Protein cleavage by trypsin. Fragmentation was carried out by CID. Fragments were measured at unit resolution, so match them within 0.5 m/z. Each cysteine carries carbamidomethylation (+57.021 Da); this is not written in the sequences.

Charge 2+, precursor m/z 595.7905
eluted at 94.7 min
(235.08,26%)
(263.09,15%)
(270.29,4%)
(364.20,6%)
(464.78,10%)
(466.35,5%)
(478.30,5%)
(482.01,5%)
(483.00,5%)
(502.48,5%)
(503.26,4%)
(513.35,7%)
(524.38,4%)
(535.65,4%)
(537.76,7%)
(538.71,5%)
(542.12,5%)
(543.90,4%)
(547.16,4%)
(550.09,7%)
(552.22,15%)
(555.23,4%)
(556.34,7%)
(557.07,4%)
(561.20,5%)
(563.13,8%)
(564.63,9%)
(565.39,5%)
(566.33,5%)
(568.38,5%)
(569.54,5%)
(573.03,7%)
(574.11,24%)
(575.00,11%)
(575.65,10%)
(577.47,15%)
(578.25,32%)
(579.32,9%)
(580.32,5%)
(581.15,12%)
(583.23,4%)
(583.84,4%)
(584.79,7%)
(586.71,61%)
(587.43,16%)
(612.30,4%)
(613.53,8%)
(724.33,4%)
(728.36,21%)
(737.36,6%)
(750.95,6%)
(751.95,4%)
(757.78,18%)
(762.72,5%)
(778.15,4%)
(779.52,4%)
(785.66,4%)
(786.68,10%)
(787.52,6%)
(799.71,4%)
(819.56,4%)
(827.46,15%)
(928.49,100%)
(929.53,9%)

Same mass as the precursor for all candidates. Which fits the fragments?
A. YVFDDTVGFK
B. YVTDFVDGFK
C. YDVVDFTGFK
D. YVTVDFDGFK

YVTVDFDGFK (D). The matched b and y ions number 3 for A, 7 for B, 0 for C and 9 for D.

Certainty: high, 99%
Assignments: 466.35 -> y4, 728.36 -> y6, 827.46 -> y7, 928.49 -> y8, 464.78 -> y8 2+, 263.09 -> b2, 364.20 -> b3, 578.25 -> b5, 235.08 -> a2, 586.71 -> parent-H2O 2+, 579.32 -> b5 iso1, 929.53 -> y8 iso1